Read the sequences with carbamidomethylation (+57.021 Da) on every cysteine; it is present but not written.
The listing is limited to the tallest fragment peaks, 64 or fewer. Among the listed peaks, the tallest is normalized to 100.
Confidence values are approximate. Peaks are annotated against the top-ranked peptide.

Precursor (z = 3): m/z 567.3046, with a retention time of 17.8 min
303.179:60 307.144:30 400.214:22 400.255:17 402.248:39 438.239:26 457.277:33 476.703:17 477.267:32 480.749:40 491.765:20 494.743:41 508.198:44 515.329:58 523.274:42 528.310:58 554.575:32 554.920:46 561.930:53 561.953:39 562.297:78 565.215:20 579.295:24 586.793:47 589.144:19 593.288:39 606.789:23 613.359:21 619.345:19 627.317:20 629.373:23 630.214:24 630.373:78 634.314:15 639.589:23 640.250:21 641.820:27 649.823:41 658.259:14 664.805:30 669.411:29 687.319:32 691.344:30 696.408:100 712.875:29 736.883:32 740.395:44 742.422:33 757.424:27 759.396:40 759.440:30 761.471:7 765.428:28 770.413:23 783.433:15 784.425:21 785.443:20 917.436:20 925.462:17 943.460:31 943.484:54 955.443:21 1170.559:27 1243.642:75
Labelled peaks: y3 = 303.179, y4 = 402.248, b5 = 457.277, y5 = 515.329, b6 = 528.310, y11 2+ = 586.793, b12 2+ = 593.288, y6 = 629.373, b13 2+ = 649.823, internal PASCQN = 658.259, b8 = 696.408, y7-NH3 = 740.395, y7 = 757.424, b9-H2O = 765.428, b9 = 783.433, b10-H2O = 925.462, b10 = 943.460, y12 = 1243.642
Assignment: KLSGAAPASCQNLVAGR 0.99
Chemical formula: C70H122N24O23S
Calculated mass: 1698.8835 Da
Intensity explained: 35%
Cleavages seen: 9 of 16
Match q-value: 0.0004
From protein: Aldehyde dehydrogenase domain-containing protein (CHLRE_12g520350v5, A8J5Z8)
Residues: 38-54
Species: Chlamydomonas reinhardtii
Precursor neutral mass: 1698.892 Da
Residues the ladder does not order: K1-A5, P7-A8, A15-R17

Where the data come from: The origin of the sample is Chlamydomonas reinhardtii. The study asks how mitochondrial complex I, including the ferredoxin bridge and carbonic anhydrase domain, is assembled in Chlamydomonas reinhardtii, focusing on the assembly factor NDUFAF3. Mitochondria from a strain with C-terminally 3xFLAG-tagged NDUFAF3 were used for anti-FLAG immunoprecipitations, compared with wild-type mitochondria. Protein G immunoprecipitations with or without TYKY antibodies were also run, and interacting proteins were identified by mass spectrometry. The sample: material: purified mitochondria; extract: immunoprecipitation eluate. Digestion of the proteins employed trypsin. Instrument for these spectra: Q Exactive.